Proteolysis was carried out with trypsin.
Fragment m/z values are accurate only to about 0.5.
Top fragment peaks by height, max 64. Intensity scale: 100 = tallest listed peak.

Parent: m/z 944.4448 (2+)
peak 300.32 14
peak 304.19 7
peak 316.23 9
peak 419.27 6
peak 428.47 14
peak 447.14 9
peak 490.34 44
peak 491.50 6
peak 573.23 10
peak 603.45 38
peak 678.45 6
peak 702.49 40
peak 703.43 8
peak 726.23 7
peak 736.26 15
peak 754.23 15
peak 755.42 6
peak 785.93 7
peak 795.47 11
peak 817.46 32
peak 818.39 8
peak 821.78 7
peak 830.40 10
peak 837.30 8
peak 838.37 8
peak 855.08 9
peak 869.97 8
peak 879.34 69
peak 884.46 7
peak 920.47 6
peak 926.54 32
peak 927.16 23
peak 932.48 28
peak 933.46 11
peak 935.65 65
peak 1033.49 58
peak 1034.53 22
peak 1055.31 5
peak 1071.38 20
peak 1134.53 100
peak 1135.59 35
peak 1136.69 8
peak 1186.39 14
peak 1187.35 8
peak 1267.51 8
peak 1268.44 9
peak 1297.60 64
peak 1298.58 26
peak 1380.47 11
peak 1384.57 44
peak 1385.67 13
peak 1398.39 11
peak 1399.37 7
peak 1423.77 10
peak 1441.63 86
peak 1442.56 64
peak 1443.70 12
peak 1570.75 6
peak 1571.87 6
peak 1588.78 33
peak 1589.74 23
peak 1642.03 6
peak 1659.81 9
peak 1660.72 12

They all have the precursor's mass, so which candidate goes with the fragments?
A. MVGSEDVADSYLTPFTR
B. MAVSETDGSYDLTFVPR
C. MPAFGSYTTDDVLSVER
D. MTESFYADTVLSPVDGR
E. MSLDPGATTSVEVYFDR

Choose C, MPAFGSYTTDDVLSVER.

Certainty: secure, 99%
Annotated peaks: [(304.19, "y2"), (490.34, "y4"), (603.45, "y5"), (702.49, "y6"), (817.46, "y7"), (932.48, "y8"), (1033.49, "y9"), (1134.53, "y10"), (1297.60, "y11"), (1384.57, "y12"), (1441.63, "y13"), (1588.78, "y14"), (1659.81, "y15"), (830.40, "y15++"), (879.34, "y16++"), (300.32, "b3"), (447.14, "b4"), (754.23, "b7"), (1071.38, "b10"), (1186.39, "b11"), (1398.39, "b13"), (1423.77, "y13-H2O"), (1570.75, "y14-H2O"), (785.93, "y14-H2O++"), (869.97, "y16-H2O++"), (573.23, "b6-H2O"), (736.26, "b7-H2O"), (837.30, "b8-H2O"), (1267.51, "b12-H2O"), (1380.47, "b13-H2O"), (419.27, "a4"), (726.23, "a7"), (935.65, "prec-H2O++"), (491.50, "y4 iso1"), (703.43, "y6 iso1"), (755.42, "b7 iso1"), (818.39, "y7 iso1"), (933.46, "y8 iso1"), (1034.53, "y9 iso1"), (1135.59, "y10 iso1"), (1187.35, "b11 iso1"), (1298.58, "y11 iso1"), (1385.67, "y12 iso1"), (1399.37, "b13 iso1"), (1442.56, "y13 iso1"), (1571.87, "y14-H2O iso1"), (1589.74, "y14 iso1"), (1660.72, "y15 iso1")]